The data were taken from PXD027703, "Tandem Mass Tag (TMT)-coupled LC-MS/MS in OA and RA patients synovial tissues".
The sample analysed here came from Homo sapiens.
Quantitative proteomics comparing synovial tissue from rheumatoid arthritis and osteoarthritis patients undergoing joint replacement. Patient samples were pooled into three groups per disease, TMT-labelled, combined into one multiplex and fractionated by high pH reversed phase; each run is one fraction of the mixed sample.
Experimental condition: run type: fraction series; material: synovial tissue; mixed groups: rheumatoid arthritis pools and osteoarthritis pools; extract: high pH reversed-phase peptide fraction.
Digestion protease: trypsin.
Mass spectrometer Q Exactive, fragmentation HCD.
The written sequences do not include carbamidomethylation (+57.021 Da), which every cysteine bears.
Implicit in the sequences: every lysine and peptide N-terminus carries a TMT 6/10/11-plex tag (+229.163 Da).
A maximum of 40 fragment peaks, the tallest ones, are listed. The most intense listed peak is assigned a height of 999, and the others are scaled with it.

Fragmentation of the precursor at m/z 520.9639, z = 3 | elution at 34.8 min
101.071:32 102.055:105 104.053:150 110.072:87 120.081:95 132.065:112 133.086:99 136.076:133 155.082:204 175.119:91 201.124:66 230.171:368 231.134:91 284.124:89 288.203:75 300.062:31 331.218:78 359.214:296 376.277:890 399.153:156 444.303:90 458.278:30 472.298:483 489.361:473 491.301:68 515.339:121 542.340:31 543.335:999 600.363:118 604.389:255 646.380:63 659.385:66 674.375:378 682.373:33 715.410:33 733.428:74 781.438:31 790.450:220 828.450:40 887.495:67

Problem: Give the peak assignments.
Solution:
543.335  b3+
376.277  y1+
472.298  b2+
489.361  y2+
674.375  b4+
230.171  whole tag
359.214  b1+
604.389  y3+
790.450  y5+
155.082  int. PG
399.153  int. PGED
104.053  imm. M
515.339  a3+
102.055  imm. E
444.303  a2+
284.124  int. PGE
331.218  a1+
733.428  y4+
646.380  a4+
828.450  b6+

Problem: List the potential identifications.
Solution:
1) ELAMPGEDLK: 0.99

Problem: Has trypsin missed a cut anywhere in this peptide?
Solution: The peptide contains none.

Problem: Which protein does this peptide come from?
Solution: Elongation factor Tu, mitochondrial (TUFM, P49411), residues 399 to 408.

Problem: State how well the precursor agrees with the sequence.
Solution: theoretical_mz=520.9618; error=+4.1 ppm.

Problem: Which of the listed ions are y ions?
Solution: y1, y2, y3, y4 and y5.